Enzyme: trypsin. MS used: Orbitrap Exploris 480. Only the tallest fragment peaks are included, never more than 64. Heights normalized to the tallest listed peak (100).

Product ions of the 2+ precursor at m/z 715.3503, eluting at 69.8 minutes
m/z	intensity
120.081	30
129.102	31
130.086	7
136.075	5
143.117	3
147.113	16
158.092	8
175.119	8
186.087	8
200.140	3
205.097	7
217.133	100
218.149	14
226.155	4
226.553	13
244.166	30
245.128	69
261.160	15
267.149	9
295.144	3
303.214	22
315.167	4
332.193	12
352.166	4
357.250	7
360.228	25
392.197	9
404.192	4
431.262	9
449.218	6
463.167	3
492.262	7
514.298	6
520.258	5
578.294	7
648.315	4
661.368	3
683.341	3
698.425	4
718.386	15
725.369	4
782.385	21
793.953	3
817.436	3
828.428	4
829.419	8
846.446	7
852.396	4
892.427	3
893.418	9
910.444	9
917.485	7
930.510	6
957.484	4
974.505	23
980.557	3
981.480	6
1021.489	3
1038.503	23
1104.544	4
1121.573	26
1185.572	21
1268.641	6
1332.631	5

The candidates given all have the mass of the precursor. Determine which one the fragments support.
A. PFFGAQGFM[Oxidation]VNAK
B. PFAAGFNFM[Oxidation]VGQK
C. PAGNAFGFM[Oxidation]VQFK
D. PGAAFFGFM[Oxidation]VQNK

A, PFFGAQGFM[Oxidation]VNAK. b and y ion matches: 18 for A, 9 for B, 2 for C and 5 for D.

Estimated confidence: 0.99
What each peak is: 120.081 is Imm-F | 129.102 is y1-H2O | 130.086 is y1-NH3 | 147.113 is y1 | 158.092 is internal-QG-CO | 186.087 is internal-QG | 200.140 is y2-H2O | 205.097 is internal-FG | 217.133 is a2 | 218.149 is y2 | 245.128 is b2 | 267.149 is internal-FF-CO | 295.144 is internal-FF | 315.167 is y3-NH3 | 332.193 is y3 | 352.166 is internal-FFG | 392.197 is b3 | 404.192 is internal-FGAQ | 431.262 is y4 | 449.218 is b4 | 492.262 is a5 | 514.298 is y5-CH4SO | 520.258 is b5 | 578.294 is y5 | 648.315 is b6 | 661.368 is y6-CH4SO | 718.386 is y7-CH4SO | 725.369 is y6 | 782.385 is y7 | 846.446 is y8-CH4SO | 852.396 is b8 | 893.418 is y8-NH3 | 910.444 is y8 | 917.485 is y9-CH4SO | 974.505 is y10-CH4SO | 981.480 is y9 | 1021.489 is y10-NH3 | 1038.503 is y10 | 1121.573 is y11-CH4SO | 1185.572 is y11 | 1268.641 is y12-CH4SO | 1332.631 is y12